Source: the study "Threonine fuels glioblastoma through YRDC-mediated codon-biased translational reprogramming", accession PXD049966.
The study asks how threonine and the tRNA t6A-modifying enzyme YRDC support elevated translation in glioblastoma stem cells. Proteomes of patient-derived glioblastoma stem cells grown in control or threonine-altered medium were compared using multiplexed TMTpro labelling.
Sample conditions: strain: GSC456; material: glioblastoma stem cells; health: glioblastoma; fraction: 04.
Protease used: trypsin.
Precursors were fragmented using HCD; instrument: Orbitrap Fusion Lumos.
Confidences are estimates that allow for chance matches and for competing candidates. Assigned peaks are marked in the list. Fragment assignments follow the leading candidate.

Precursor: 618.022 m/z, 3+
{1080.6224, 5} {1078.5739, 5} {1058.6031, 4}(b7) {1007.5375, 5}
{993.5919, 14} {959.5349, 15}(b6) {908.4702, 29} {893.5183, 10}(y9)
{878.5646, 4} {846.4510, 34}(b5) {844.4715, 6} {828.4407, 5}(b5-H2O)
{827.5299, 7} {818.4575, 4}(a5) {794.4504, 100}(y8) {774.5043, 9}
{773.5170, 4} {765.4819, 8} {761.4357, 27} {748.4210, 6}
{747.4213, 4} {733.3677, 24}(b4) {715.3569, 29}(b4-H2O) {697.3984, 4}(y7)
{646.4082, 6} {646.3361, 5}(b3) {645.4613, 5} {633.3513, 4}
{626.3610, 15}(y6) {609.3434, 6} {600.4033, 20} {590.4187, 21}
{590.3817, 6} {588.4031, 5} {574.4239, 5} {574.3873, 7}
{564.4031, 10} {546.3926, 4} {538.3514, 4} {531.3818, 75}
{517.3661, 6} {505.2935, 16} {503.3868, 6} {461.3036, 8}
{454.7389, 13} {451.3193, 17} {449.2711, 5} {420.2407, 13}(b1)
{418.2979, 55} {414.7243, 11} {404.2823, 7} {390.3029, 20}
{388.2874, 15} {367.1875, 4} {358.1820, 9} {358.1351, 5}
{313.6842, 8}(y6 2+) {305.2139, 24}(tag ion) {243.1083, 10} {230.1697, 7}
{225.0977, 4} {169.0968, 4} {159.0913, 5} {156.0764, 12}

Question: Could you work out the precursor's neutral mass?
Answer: Using (m/z − 1.00728) × 3, the mass is 1851.044 Da.

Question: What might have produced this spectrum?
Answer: {"(tmtpro)-DPESLLVPAPLSGPR": "99%"}

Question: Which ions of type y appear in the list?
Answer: y6, y7, y8 and y9.

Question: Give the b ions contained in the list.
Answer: b1, b3, b4, b5, b6 and b7.